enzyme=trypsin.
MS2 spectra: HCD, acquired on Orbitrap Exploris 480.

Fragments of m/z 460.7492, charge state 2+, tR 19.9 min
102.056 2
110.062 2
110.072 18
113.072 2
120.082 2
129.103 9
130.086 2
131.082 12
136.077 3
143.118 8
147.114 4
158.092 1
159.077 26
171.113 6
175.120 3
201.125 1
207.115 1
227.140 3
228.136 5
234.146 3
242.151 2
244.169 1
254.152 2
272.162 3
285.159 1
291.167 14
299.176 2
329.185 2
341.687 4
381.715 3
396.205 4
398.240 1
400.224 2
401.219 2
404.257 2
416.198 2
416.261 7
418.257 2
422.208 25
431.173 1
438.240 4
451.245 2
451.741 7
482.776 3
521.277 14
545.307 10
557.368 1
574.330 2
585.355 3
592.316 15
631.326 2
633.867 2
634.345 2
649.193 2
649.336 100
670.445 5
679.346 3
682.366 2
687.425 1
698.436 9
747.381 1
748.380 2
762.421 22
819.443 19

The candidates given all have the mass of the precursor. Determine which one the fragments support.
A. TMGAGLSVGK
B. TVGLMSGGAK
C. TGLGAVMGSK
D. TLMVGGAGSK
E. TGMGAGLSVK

Candidate C.

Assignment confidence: high
Ions assigned: 649.34 = y7, 159.08 = b2, 422.21 = y4, 762.42 = y8, 819.44 = y9, 592.32 = y6, 291.17 = y3, 521.28 = y5, 131.08 = a2, 129.10 = y1-H2O, 143.12 = internal GL-CO, 451.74 = precursor-H2O^2+, 171.11 = internal GL, 228.14 = internal GLG, 147.11 = y1, 234.15 = y2, 272.16 = b3, 381.72 = y8^2+, 254.15 = b3-H2O, 631.33 = y7-H2O, 400.22 = b5, 329.19 = b4, 242.15 = internal LGA, 130.09 = y1-NH3, 401.22 = y9-H2O^2+, 244.17 = a3